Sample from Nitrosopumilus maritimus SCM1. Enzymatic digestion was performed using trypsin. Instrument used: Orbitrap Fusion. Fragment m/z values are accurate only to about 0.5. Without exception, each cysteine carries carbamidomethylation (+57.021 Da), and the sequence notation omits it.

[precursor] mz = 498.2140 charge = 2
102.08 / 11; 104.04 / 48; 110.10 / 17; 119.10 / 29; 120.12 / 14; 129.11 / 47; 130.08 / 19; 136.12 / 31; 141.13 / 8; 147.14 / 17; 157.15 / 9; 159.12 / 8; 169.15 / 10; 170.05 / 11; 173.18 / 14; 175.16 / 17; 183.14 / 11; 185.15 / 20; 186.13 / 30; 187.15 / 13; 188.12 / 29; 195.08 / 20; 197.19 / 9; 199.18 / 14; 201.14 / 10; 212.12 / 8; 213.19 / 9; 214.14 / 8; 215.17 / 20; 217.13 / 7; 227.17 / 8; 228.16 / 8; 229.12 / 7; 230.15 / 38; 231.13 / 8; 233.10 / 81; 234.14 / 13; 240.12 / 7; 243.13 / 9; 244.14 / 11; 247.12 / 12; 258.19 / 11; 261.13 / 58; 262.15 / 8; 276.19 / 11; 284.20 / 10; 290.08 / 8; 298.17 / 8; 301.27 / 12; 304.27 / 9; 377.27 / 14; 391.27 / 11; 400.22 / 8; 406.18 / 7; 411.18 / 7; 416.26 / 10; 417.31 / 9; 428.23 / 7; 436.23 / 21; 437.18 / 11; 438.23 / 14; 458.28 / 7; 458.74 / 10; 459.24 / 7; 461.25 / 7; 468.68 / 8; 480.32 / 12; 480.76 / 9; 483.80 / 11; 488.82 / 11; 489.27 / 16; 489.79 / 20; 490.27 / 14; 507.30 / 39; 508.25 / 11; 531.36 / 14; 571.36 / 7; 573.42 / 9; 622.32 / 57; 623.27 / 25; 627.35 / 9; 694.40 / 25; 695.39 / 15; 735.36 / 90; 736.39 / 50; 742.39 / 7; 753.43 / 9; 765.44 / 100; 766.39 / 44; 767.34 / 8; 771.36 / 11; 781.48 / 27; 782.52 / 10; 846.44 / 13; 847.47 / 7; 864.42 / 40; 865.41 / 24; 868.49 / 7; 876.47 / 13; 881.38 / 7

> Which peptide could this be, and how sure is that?
MEIDACEK, probability 99%

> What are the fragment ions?
| m/z | ion |
|---|---|
| 129.11 | y1-H2O |
| 147.14 | y1 |
| 233.10 | a2 |
| 243.13 | b2-H2O |
| 258.19 | y2-H2O |
| 261.13 | b2 |
| 276.19 | y2 |
| 436.23 | y3 |
| 461.25 | a4 |
| 507.30 | y4 |
| 508.25 | y4 iso1 |
| 622.32 | y5 |
| 623.27 | y5 iso1 |
| 735.36 | y6 |
| 736.39 | y6 iso1 |
| 846.44 | y7-H2O |
| 864.42 | y7 |
| 865.41 | y7 iso1 |